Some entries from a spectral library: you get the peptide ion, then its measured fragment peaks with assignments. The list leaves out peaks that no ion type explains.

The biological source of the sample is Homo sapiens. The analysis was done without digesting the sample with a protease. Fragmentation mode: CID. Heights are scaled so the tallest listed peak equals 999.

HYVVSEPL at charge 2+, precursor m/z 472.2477
229.155 (624) <y2>
358.197 (38) <y3>
406.700 (131) <b7++>
427.219 (16) <y4-H2O>
445.229 (32) <y4>
449.243 (13) <YVVS internal>
499.267 (59) <b4>
586.301 (27) <b5>
697.331 (61) <b6-H2O>
715.342 (999) <b6>
Match probability: 0.99

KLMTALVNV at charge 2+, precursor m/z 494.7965
214.119 (81) <y2-H2O>
215.103 (81) <y2-NH3>
232.129 (367) <y2>
331.197 (207) <y3>
373.227 (116) <b3>
379.235 (47) <b7++>
427.746 (33) <b8-NH3++>
436.257 (219) <b8++>
444.282 (135) <y4>
474.274 (43) <b4>
515.320 (57) <y5>
545.313 (175) <b5>
616.367 (100) <y6>
658.396 (450) <b6>
757.465 (999) <b7>
871.507 (314) <b8>
Match probability: 0.99

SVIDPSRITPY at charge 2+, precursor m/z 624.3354
187.108 (16) <b2>
229.118 (16) <ID internal>
279.134 (519) <y2>
300.191 (19) <b3>
380.182 (69) <y3>
415.218 (54) <b4>
417.230 (55) <y7++>
485.272 (20) <b9++>
524.793 (10) <b10-H2O++>
531.285 (144) <y9++>
533.799 (29) <b10++>
755.406 (35) <b7>
833.452 (222) <y7>
868.489 (118) <b8>
948.479 (140) <y8>
951.527 (49) <b9-H2O>
969.537 (999) <b9>
1061.564 (83) <y9>
Match probability: 0.99

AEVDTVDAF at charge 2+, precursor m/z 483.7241
166.086 (187) <y1>
187.071 (44) <DA internal>
201.087 (32) <b2>
237.124 (49) <y2>
300.158 (37) <b3>
334.140 (71) <y3-H2O>
352.150 (659) <y3>
415.182 (80) <b4>
433.209 (60) <y4-H2O>
451.218 (84) <y4>
516.230 (180) <b5>
552.267 (84) <y5>
597.288 (86) <b6-H2O>
615.299 (999) <b6>
667.295 (59) <y6>
730.327 (92) <b7>
783.352 (94) <b8-H2O>
801.363 (440) <b8>
Match probability: 0.99